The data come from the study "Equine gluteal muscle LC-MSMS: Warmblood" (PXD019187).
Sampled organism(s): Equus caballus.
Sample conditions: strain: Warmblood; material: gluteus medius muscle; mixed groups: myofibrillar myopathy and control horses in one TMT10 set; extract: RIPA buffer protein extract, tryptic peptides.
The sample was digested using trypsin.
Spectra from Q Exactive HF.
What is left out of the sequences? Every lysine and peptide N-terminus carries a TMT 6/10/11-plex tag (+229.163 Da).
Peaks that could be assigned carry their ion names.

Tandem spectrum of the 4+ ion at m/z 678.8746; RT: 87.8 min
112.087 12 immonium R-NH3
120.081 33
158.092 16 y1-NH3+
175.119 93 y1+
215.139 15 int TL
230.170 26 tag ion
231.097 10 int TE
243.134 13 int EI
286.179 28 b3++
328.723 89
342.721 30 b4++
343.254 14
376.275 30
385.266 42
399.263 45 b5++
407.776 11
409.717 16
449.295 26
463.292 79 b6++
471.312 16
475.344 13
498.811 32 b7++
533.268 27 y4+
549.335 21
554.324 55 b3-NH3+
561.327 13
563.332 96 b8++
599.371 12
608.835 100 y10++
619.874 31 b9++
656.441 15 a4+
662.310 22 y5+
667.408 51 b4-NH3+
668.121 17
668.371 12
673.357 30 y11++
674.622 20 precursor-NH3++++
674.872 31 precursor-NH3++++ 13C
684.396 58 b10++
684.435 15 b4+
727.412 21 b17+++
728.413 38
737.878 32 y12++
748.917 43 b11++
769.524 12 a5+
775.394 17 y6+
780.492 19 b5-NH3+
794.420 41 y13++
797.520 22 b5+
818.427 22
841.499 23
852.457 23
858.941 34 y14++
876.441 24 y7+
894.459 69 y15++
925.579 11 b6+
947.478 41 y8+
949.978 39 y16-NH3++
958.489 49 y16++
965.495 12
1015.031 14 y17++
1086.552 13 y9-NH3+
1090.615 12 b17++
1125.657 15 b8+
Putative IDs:
  RANLLQAEIEELRATLEQTER 99%
PTMs: only the fixed ones
Calculated mass: 2711.4769 Da
Precursor mass error: -2.8 ppm
Matched intensity: 75%